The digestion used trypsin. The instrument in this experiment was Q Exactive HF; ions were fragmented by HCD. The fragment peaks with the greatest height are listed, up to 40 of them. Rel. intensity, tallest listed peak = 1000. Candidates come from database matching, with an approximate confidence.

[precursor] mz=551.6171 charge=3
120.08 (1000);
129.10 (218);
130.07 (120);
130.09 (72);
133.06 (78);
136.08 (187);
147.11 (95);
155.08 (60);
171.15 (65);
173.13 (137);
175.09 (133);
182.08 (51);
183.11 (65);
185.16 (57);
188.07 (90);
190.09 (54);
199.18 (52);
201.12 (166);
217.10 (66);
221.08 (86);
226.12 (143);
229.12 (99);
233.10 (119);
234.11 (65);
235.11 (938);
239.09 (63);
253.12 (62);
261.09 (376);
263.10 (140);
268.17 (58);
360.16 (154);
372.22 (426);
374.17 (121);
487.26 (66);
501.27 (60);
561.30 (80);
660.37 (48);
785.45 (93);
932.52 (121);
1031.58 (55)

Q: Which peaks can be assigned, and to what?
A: immonium F 120.08, y1-H2O 129.10, y1-NH3 130.09, y1 147.11, int(EV-CO) 201.12, int(PQ) 226.12, int(EV) 229.12, int(ME-CO) 233.10, a2 235.11, int(ME) 261.09, b2 263.10, int(MEV) 360.16, y3 372.22, y4 487.26, y7 785.45, y8 932.52, y9 1031.58

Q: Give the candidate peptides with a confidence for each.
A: DFMEVVFGKLDPQK
P(correct): 99%
Could also be: none

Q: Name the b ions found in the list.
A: b2.

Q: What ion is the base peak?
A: Peak m/z 120.08 -> immonium F: the immonium ion of phenylalanine.